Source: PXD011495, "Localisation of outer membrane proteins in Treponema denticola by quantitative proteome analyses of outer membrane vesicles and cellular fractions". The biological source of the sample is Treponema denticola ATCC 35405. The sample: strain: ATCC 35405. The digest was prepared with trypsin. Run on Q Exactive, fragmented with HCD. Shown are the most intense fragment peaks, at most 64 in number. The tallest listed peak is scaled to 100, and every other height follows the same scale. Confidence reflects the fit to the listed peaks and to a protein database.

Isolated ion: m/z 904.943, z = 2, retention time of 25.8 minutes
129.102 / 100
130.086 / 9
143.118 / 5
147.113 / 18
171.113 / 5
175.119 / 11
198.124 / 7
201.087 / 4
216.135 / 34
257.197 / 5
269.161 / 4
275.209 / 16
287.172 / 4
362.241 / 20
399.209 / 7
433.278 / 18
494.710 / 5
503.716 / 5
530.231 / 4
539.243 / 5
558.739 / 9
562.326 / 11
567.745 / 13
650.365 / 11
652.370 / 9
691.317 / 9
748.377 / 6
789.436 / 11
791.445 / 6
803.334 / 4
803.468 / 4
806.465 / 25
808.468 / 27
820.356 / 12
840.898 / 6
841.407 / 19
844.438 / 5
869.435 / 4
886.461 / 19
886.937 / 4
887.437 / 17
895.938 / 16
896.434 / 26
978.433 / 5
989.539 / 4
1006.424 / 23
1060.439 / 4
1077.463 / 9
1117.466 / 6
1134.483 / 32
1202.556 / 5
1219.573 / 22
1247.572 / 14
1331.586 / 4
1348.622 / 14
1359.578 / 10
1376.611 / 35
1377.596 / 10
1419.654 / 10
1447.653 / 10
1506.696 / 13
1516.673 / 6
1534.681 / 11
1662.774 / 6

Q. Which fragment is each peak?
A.
129.102 y1-H2O
130.086 y1-NH3
143.118 internal GI-CO
147.113 y1
171.113 internal GI
198.124 internal SK-H2O
201.087 internal EA
216.135 internal SK
257.197 y2-H2O
269.161 internal ASK-H2O
275.209 y2
287.172 internal ASK
362.241 y3
399.209 b3
433.278 y4
494.710 b8-H2O++
503.716 b8++
530.231 b9-H2O++
558.739 b10-H2O++
562.326 y5
567.745 b10++
691.317 b5
803.334 b6-NH3
803.468 y8
820.356 b6
895.938 p-H2O++
896.434 p-NH3++
978.433 a8
1006.424 b8
1060.439 b9-NH3
1077.463 b9
1117.466 b10-NH3
1134.483 b10
1219.573 a11
1247.572 b11
1348.622 a12
1359.578 b12-NH3
1376.611 b12
1419.654 a13
1447.653 b13
1516.673 b14-H2O
1534.681 b14
1662.774 b15

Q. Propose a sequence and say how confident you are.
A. {"QNRYEEGEAGIEASKK": "near certain"}

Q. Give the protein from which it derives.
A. Glutamate mutase epsilon subunit (glmE, Q73KI2), residues 101 to 116.

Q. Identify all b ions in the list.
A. b3, b5, b6, b8, b9, b10, b11, b12, b13, b14 and b15.

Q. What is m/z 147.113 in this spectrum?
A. At m/z 147.113 the ion is y1, which denotes the last residue (K), charge 1+.